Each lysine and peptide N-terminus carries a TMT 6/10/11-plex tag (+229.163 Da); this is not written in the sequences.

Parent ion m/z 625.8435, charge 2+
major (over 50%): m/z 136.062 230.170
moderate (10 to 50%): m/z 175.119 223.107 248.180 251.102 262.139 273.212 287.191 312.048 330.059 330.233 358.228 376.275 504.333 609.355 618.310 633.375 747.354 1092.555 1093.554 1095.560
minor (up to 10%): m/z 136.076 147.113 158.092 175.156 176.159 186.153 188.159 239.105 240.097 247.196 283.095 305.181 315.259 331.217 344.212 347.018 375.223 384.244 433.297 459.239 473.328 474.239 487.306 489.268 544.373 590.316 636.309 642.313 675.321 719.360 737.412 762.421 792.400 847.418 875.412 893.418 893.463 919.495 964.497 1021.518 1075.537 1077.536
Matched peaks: 376.28 is y1 +K, 504.33 is y2 +Q, 633.38 is y3 +E, 762.42 is y4 +E, 893.46 is y5 +M, 964.50 is y6 +A, 287.19 is b1 +G, 358.23 is b2 +A, 489.27 is b3 +M, 618.31 is b4 +E, 747.35 is b5 +E, 875.41 is b6 +Q, 487.31 is y2-NH3, 474.24 is y6-NH3^2, 330.23 is a2, 590.32 is a4, 719.36 is a5, 847.42 is a6, 230.17 is tag ion
Plausible peptides:
1) GAMEEQK (prob. 0.99)
Elemental formula: C47[13C]8H93N11[15N]2O17S | Calculated monoisotopic mass: 1249.6742 Da | Bonds covered: 6 of 6 | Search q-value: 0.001 | From protein: Drebrin-like protein (Abp1, Q9VU84) | Protein positions: 146-152 | Neutral mass: 1249.672 Da | Residues the ladder does not order: none

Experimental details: Sample organism: Drosophila melanogaster. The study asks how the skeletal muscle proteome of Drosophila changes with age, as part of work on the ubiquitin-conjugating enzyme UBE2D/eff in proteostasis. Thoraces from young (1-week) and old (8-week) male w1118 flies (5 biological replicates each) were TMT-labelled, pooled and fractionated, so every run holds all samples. The proteins had been digested by trypsin. Instrument used: Orbitrap Fusion. Fragmentation used: HCD.